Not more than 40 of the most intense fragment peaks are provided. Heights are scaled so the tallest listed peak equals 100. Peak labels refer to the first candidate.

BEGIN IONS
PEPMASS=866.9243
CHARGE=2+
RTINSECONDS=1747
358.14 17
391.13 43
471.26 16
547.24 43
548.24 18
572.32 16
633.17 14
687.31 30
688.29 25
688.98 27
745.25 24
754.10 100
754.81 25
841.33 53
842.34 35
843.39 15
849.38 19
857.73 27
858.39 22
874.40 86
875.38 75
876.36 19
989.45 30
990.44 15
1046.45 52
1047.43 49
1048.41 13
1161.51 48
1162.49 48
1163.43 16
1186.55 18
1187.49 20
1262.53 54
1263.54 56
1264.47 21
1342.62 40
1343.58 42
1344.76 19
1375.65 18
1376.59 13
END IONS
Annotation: 358.14 -> b3 | 391.13 -> y3 | 471.26 -> b4 | 547.24 -> y5 | 548.24 -> y5+i | 572.32 -> b5 | 687.31 -> b6 | 754.10 -> y14(2+) | 841.33 -> b8-H2O | 842.34 -> b8-H2O+i | 857.73 -> p-H2O(2+) | 874.40 -> y8 | 989.45 -> y9 | 990.44 -> y9+i | 1046.45 -> y10 | 1161.51 -> y11 | 1186.55 -> b11 | 1262.53 -> y12 | 1342.62 -> b13 | 1343.58 -> b13+i | 1375.65 -> y13 | 1376.59 -> y13+i
Candidates:
* LIMLTDGDPTEGVTDR: 0.99
Precursor mass error: -0.5 ppm
Explained intensity: 62%
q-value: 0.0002
Species: Homo sapiens
Precursor neutral mass: 1731.834 Da
Specificity: one end was not made by the enzyme

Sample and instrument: In terms of species, the sample is from Homo sapiens. The sample: material: blood serum; extract: monomeric IgA1 fraction. Protein digestion was performed with trypsin. Acquisition was done on LTQ Orbitrap Velos. Fragment masses are of low resolution, good to about 0.5 m/z.